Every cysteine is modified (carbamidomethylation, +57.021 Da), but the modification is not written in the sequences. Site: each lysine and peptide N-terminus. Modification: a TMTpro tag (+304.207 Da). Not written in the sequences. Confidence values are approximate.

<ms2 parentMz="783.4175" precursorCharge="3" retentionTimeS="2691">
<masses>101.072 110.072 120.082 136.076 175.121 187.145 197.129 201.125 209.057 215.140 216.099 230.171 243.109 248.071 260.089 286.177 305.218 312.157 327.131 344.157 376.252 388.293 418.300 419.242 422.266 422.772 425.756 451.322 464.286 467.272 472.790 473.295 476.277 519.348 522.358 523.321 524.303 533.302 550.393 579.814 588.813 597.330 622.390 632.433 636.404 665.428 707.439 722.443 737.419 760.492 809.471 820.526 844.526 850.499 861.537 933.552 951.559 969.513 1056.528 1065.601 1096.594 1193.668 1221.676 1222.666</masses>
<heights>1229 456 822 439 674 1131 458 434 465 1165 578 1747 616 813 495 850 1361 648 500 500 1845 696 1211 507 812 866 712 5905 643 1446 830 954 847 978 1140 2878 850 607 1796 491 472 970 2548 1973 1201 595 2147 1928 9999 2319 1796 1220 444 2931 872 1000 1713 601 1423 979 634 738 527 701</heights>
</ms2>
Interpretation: AFVDLTNQVSCSGDVK (90%)
PTMs: only the fixed ones
Elemental formula: C89[13C]14H168N22[15N]4O33S
Bond coverage: 15 of 15
Species: Mus musculus
Residues whose order the peaks leave open: none
Matched peaks: 101.072 [imm. Q], 120.082 [imm. F], 187.145 [int. LT-CO], 197.129 [int. LT-H2O], 215.140 [int. LT], 216.099 [int. TN], 243.109 [int. NQ], 248.071 [int. SC], 260.089 [int. SGD], 305.218 [cleaved tag], 344.157 [int. TNQ], 376.252 [b_1], 451.322 [y_1], 523.321 [b_2], 550.393 [y_2], 622.390 [b_3], 665.428 [y_3], 722.443 [y_4], 737.419 [b_4], 809.471 [y_5], 850.499 [b_5], 933.552 [b_6-H2O], 951.559 [b_6], 969.513 [y_6], 1056.528 [y_7], 1065.601 [b_7], 1193.668 [b_8]

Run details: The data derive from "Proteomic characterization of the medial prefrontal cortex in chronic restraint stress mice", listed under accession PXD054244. Source organism: Mus musculus. Conditions of this sample: material: medial prefrontal cortex. The enzyme used for digestion was trypsin. The mass spectrometer used for acquisition was Orbitrap Fusion Lumos.